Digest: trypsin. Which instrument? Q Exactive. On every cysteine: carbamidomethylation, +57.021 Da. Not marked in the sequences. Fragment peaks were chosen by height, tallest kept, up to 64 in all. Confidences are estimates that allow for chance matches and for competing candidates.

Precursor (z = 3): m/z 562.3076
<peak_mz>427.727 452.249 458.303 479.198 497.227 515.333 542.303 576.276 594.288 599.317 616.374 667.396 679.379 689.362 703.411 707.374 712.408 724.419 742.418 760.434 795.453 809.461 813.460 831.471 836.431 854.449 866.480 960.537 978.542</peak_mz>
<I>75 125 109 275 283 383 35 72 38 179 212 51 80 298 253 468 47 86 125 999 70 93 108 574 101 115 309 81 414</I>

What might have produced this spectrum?
PNTPSPIFAGSTGGLLR
Certainty: 0.99

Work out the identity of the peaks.
- y4, 458.303
- b5, 497.227
- y5, 515.333
- int(PSPIF), 542.303
- b6-H2O, 576.276
- b6, 594.288
- y6, 616.374
- a7, 679.379
- b7-H2O, 689.362
- y7, 703.411
- b7, 707.374
- y8-H2O, 742.418
- y8, 760.434
- y9-H2O, 813.460
- y9, 831.471
- b8-H2O, 836.431
- b8, 854.449
- y10-H2O, 960.537
- y10, 978.542